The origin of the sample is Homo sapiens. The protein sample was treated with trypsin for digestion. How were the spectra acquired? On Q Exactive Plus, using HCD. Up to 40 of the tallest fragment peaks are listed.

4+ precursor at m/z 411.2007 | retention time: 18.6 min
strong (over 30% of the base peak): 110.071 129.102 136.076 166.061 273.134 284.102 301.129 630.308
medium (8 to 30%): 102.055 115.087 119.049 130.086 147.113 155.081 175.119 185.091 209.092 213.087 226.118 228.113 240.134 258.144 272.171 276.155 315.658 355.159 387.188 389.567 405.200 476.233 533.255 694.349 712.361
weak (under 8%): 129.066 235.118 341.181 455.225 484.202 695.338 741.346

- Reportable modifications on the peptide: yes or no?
  Modifications to report: none.

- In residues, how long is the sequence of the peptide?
  Residue count: 14.

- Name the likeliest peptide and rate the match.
  YHPDKNKEPGAEEK, probability 0.99

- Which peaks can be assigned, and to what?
  301.129 = b2 | 129.102 = y1-H2O | 110.071 = imm(H) | 136.076 = imm(Y) | 630.308 = y6 | 273.134 = a2 | 258.144 = y2-H2O | 130.086 = y1-NH3 | 147.113 = y1 | 387.188 = y3-H2O | 102.055 = imm(E) | 533.255 = y5 | 226.118 = internal PGA | 276.155 = y2 | 315.658 = y6²⁺ | 355.159 = internal EPGA | 476.233 = y4 | 155.081 = internal PG | 712.361 = internal PDKNKE | 213.087 = internal PD | 185.091 = internal PD-CO | 405.200 = y3 | 455.225 = internal PDKN | 129.066 = internal GA | 484.202 = internal PGAEE | 235.118 = internal HP | 341.181 = internal PDK | 741.346 = y7-H2O

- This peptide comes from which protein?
  DnaJ homolog subfamily B member 1 (DNAJB1, P25685), residues 31 to 44.

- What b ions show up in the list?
  b2.

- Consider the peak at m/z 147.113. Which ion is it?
  The ion y1 accounts for m/z 147.113: the last residue (K), charge 1+.